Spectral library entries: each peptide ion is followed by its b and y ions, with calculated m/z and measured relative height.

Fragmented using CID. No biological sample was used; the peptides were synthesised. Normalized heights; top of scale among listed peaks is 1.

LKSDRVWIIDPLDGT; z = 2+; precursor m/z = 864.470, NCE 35
[444.245, 0.01] = b4
[502.251, 0.48] = y5
[556.335, 0.01] = b9 2+
[600.346, 0.04] = b5
[613.848, 0.04] = b10 2+
[617.278, 0.19] = y6
[662.375, 0.05] = b11 2+
[699.415, 0.06] = b6
[700.364, 0.02] = y12 2+
[718.917, 0.11] = b12 2+
[730.362, 0.04] = y7
[776.430, 0.61] = b13 2+
[804.941, 0.12] = b14 2+
[807.928, 0.01] = y14 2+
[843.446, 0.05] = y8
[885.494, 0.15] = b7
[998.578, 0.21] = b8
[1029.525, 0.04] = y9
[1111.662, 0.60] = b9
[1226.689, 1.00] = b10
[1284.695, 0.03] = y11
[1486.754, 0.05] = y13

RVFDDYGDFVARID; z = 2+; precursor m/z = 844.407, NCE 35
[403.245, 0.03] = b3
[446.730, 0.02] = y8 2+
[474.267, 0.02] = y4
[518.272, 0.26] = b4
[558.243, 0.01] = b9 2+
[573.336, 0.02] = y5
[585.775, 0.01] = y10 2+
[633.299, 0.28] = b5
[643.288, 0.03] = y11 2+
[716.823, 0.02] = y12 2+
[720.404, 0.39] = y6
[721.347, 0.49] = b12 2+
[766.357, 0.03] = y13 2+
[777.889, 1.00] = b13 2+
[796.362, 0.11] = b6
[835.431, 0.20] = y7
[853.384, 0.01] = b7
[892.452, 0.04] = y8
[968.411, 0.32] = b8
[1055.516, 0.35] = y9
[1115.479, 0.05] = b9
[1170.543, 0.22] = y10
[1214.548, 0.05] = b10
[1285.585, 0.14] = b11
[1531.706, 0.01] = y13

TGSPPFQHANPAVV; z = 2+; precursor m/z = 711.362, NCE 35
[385.245, 0.06] = y4
[567.770, 0.02] = b11 2+
[588.812, 0.13] = y11 2+
[603.289, 0.24] = b12 2+
[632.328, 0.04] = y12 2+
[652.823, 1.00] = b13 2+
[923.437, 0.01] = b9
[1037.480, 0.13] = b10
[1205.570, 0.02] = b12

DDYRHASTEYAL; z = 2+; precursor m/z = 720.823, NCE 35
[366.202, 0.03] = y3
[394.124, 0.02] = b3
[423.180, 0.03] = b7 2+
[473.704, 0.03] = b8 2+
[495.245, 0.02] = y4
[524.265, 0.05] = y9 2+
[538.226, 0.33] = b9 2+
[550.226, 0.04] = b4
[596.293, 0.05] = y5
[605.796, 0.52] = y10 2+
[619.757, 1.00] = b10 2+
[655.276, 0.82] = b11 2+
[663.310, 0.06] = y11 2+
[683.325, 0.03] = y6
[687.284, 0.04] = b5
[758.322, 0.13] = b6
[845.354, 0.08] = b7
[891.421, 0.03] = y8
[946.401, 0.04] = b8
[1047.522, 0.01] = y9
[1075.444, 0.13] = b9
[1238.507, 0.03] = b10

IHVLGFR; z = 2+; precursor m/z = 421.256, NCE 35
[251.150, 0.58] = b2
[350.219, 0.30] = b3
[364.714, 0.53] = y6 2+
[379.209, 0.14] = y3
[463.303, 0.06] = b4
[492.293, 0.36] = y4
[591.361, 1.00] = y5
[667.393, 0.01] = b6

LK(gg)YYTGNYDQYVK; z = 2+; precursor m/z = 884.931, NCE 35
[356.229, 0.24] = b2
[409.245, 0.08] = y3
[519.293, 0.43] = b3
[537.303, 0.16] = y4
[652.330, 0.12] = y5
[680.812, 0.03] = b10 2+
[682.356, 0.25] = b4
[707.320, 0.01] = y11 2+
[762.344, 0.02] = b11 2+
[783.404, 0.23] = b5
[811.878, 0.02] = b12 2+
[815.393, 0.13] = y6
[828.389, 0.36] = y12 2+
[840.425, 0.06] = b6
[929.436, 0.08] = y7
[954.468, 0.05] = b7
[986.458, 0.49] = y8
[1087.505, 0.56] = y9
[1117.531, 0.07] = b8
[1232.558, 0.17] = b9
[1250.569, 0.54] = y10
[1360.617, 0.06] = b10
[1413.632, 1.00] = y11
[1523.680, 0.06] = b11
[1622.749, 0.09] = b12

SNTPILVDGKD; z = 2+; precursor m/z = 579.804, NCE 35
[202.082, 0.15] = b2
[262.140, 0.03] = y2
[303.130, 0.22] = b3
[319.161, 0.16] = y3
[400.183, 0.04] = b4
[428.742, 0.06] = y8 2+
[434.188, 0.60] = y4
[479.266, 0.23] = y9 2+
[513.267, 0.25] = b5
[533.257, 0.24] = y5
[536.288, 0.14] = y10 2+
[626.351, 0.09] = b6
[646.341, 0.25] = y6
[725.419, 0.31] = b7
[759.425, 0.06] = y7
[840.446, 0.12] = b8
[856.477, 1.00] = y8
[897.468, 0.04] = b9
[957.525, 0.28] = y9
[1025.563, 0.04] = b10

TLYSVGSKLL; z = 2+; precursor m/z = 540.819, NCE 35
[215.139, 0.32] = b2
[245.186, 0.23] = y2
[373.281, 0.11] = y3
[378.202, 0.15] = b3
[418.729, 0.37] = b8 2+
[433.753, 0.28] = y8 2+
[460.313, 0.12] = y4
[465.234, 0.11] = b4
[475.271, 0.89] = b9 2+
[490.295, 0.03] = y9 2+
[517.334, 0.98] = y5
[564.303, 0.15] = b5
[616.403, 0.23] = y6
[621.324, 0.04] = b6
[703.435, 0.42] = y7
[708.356, 0.08] = b7
[836.451, 0.74] = b8
[866.498, 0.90] = y8
[949.535, 1.00] = b9

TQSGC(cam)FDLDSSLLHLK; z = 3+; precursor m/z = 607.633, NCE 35
[230.114, 0.07] = b2
[317.146, 0.01] = b3
[397.256, 0.02] = y3
[399.248, 0.02] = y7 2+
[456.761, 0.01] = y8 2+
[510.340, 0.03] = y4
[513.303, 0.02] = y9 2+
[623.424, 0.01] = y5
[644.351, 0.01] = y11 2+
[710.456, 0.02] = y6
[724.366, 0.02] = y12 2+
[752.877, 0.13] = y13 2+
[781.351, 0.01] = b14 2+
[796.293, 1.00] = b7
[797.488, 0.10] = y7
[912.515, 0.02] = y8

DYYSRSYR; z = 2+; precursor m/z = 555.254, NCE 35
[175.119, 0.03] = y1
[279.098, 0.03] = b2
[334.677, 0.02] = y5 2+
[416.209, 0.04] = y6 2+
[425.214, 0.01] = y3
[442.161, 0.02] = b3
[497.741, 1.00] = y7 2+
[581.315, 0.01] = y4
[668.347, 0.02] = y5
[935.389, 0.05] = b7

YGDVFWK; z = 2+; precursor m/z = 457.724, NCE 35
[147.113, 0.07] = y1
[221.092, 0.33] = b2
[333.192, 0.22] = y2
[336.119, 0.34] = b3
[435.187, 0.43] = b4
[480.261, 0.59] = y3
[579.329, 0.31] = y4
[582.256, 0.09] = b5
[694.356, 0.89] = y5
[751.377, 1.00] = y6
[768.335, 0.12] = b6